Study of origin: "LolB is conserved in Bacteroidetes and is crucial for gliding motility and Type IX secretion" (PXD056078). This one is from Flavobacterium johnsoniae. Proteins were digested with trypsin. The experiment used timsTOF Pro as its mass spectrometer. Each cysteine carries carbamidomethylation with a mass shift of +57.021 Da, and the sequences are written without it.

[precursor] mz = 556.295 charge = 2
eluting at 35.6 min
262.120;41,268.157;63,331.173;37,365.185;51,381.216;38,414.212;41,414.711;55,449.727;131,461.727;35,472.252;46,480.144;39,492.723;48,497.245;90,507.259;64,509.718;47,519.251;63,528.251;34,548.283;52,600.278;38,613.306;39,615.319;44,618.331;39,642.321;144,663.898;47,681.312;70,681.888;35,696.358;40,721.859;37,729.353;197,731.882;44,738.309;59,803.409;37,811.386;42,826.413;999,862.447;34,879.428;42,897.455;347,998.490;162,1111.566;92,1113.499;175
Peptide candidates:
1. ITAPSFNFSK	0.99
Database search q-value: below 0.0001
Source protein: F-type H+-transporting ATPase subunit epsilon (SAMN05444388_10810, A0A1M5R5G7)
Residues the ladder does not order: F6-N7, F8-K10
Peak labels:
- 262.12: int. FN
- 365.19: y6(2+)
- 381.22: y3
- 642.32: y5
- 729.35: y6
- 826.41: y7
- 879.43: y8-H2O
- 897.46: y8
- 998.49: y9